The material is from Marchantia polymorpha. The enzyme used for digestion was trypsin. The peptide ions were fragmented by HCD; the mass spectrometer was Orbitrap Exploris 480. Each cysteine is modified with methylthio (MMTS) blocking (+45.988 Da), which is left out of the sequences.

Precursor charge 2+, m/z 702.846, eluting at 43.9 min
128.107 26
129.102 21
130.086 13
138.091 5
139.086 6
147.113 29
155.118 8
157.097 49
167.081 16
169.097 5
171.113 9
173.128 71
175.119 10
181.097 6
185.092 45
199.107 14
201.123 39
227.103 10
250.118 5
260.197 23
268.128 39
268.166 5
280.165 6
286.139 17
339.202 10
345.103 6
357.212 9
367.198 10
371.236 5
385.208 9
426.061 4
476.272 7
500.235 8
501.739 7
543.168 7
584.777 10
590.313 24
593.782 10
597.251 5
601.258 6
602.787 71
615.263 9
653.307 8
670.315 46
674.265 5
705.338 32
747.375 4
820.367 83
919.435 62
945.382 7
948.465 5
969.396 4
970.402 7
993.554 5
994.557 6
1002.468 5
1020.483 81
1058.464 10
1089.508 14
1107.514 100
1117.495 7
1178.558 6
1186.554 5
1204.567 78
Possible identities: {"VTPSTVDDNSELK": "confident, 99%"}
Mods: none
Monoisotopic mass: 1403.6780 Da
Intensity explained: 81%
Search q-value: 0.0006
Protein: BEACH domain-containing protein (AXG93_3932s1140, A0A176VHP2)
Protein's organism: Marchantia polymorpha
Measured neutral mass: 1403.677 Da
Order not fixed by the main ion series: S10-E11
Fragment ions: 129.102 -> y1-H2O | 130.086 -> y1-NH3 | 147.113 -> y1 | 157.097 -> internal PS-CO | 167.081 -> internal PS-H2O | 171.113 -> internal TP-CO | 173.128 -> a2 | 181.097 -> internal TP-H2O | 185.092 -> internal PS | 199.107 -> internal TP | 201.123 -> b2 | 260.197 -> y2 | 268.128 -> internal TPS-H2O | 280.165 -> b3-H2O | 286.139 -> internal TPS | 345.103 -> internal DDN | 357.212 -> a4 | 367.198 -> b4-H2O | 385.208 -> b4 | 476.272 -> y4 | 500.235 -> internal PSTVD | 501.739 -> y9-H2O²⁺ | 590.313 -> y5 | 593.782 -> y11-H2O²⁺ | 602.787 -> y11²⁺ | 615.263 -> internal PSTVDD | 653.307 -> y12²⁺ | 705.338 -> y6 | 820.367 -> y7 | 919.435 -> y8 | 1002.468 -> y9-H2O | 1020.483 -> y9 | 1089.508 -> y10-H2O | 1107.514 -> y10 | 1186.554 -> y11-H2O | 1204.567 -> y11